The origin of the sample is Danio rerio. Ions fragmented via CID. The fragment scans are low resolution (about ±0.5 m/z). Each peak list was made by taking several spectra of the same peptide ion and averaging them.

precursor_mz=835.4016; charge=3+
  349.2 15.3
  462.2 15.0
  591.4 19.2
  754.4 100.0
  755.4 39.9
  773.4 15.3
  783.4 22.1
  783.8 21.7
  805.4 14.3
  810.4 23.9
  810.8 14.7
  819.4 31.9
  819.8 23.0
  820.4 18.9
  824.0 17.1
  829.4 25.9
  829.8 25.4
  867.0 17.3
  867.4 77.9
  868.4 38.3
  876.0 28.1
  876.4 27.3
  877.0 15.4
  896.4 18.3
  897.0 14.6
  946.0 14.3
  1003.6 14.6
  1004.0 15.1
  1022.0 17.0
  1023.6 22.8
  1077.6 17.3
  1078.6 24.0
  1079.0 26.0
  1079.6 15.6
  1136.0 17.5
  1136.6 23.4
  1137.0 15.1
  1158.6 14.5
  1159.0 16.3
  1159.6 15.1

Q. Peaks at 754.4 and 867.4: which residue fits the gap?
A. The separation is 113.0, consistent with leucine or isoleucine (L/I) at residue mass 113.1.

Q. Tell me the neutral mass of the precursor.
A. The value is 2503.183 Da, the product of (m/z − 1.00728) and 3.

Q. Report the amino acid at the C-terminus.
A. It is lysine (K).

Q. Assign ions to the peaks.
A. 349.2 = y3 +DSK | 462.2 = y4 +I | 591.4 = y5 +E | 754.4 = y6 +Y | 867.4 = y7 +L | 1023.6 = y9 +GV | 783.4 = y13++ | 896.4 = y15++ +LI | 946.0 = y16++ +V | 1004.0 = y17++ +D | 1159.0 = y19++ +YM(ox) | 819.4 = b14++ | 876.0 = b15++ +L | 1022.0 = b17++ +YE | 1079.0 = b18++ +I | 1136.0 = b19++ +D | 810.4 = b14-H2O++ | 867.0 = b15-H2O++ | 829.8 = precursor-H2O+++ | 755.4 = y6 isotope | 868.4 = y7 isotope

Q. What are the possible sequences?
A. TSYM(ox)DVLIHFEEGVLYEIDSK
Chance of being right: 0.99

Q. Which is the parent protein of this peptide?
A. Ependymin (epd, P17561), residues 75 to 95.

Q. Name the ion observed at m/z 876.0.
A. mz=876.0; ion=b15++; description=the first 15 residues (TSYMDVLIHFEEGVL), charge 2+